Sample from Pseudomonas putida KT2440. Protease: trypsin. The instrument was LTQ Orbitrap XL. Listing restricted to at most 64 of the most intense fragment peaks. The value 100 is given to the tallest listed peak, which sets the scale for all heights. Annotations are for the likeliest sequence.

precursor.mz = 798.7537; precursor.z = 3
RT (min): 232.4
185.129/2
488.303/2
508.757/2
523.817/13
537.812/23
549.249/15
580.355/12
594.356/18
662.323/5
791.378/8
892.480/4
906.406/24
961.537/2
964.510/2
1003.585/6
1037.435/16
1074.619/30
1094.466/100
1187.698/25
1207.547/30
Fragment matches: y10 1094.47, y11 1207.55, b9 1074.62, b10 1187.70, y8 906.41, b9++ 537.81, b10++ 594.36, y9 1037.44, y5 549.25, y7 791.38, b8 1003.59, y6 662.32, int IA 185.13
Ranked matches: {"YKELKDIIAILGMDELSEADK": "good"}
Calculated mass: 2393.2400 Da | Mass error: -0.3 ppm | From protein: ATP synthase subunit beta (atpD, Q88BX4) | Residues: 366-386 | Organism: Pseudomonas putida | Measured neutral mass: 2393.239 Da